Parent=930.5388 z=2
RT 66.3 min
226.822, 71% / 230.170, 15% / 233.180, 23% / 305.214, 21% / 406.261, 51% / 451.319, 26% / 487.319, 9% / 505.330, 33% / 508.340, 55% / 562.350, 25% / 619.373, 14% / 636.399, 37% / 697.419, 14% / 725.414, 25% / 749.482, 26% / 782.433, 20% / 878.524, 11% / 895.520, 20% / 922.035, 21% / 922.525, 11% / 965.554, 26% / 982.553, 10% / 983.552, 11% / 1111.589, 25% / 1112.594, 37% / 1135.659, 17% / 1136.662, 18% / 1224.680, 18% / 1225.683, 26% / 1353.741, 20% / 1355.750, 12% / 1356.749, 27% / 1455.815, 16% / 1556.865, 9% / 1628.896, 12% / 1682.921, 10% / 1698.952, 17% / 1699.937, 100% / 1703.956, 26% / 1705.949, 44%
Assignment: [TMTpro]-TVGYGLSEIQGK[TMTpro]
Assignment confidence: confident
Competing matches: none
Precursor error: -1.0 ppm; Backbone bonds with an ion: 11 of 11; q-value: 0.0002; Protein: Methyl-accepting chemotaxis protein (mcpA, Q6MJE7); Protein's organism: Bdellovibrio bacteriovorus; Observed mass: 1859.063 Da
Annotated peaks: 451.319 (y1+), 508.340 (y2+), 636.399 (y3+), 749.482 (y4+), 878.524 (y5+), 965.554 (y6+), 1135.659 (y8+), 1355.750 (y10+), 406.261 (b1+), 505.330 (b2+), 562.350 (b3+), 725.414 (b4+), 782.433 (b5+), 895.520 (b6+), 982.553 (b7+), 1111.589 (b8+), 1224.680 (b9+), 619.373 (y3-NH3+), 487.319 (b2-H2O+), 697.419 (a4+), 305.214 (intact tag), 983.552 (b7+ 13C), 1136.662 (y8+ 13C), 1225.683 (b9+ 13C)

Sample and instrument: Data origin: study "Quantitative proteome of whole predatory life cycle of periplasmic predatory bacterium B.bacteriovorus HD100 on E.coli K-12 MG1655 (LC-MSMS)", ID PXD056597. The biological source of the sample is Bdellovibrio bacteriovorus HD100. Recorded for this sample: strain: HD100 and K-12 MG1655; material: cell pellet; genotype: wild type; medium: Ca/HEPES buffer. The sample was digested using trypsin. Instrument for these spectra: Orbitrap Fusion Lumos.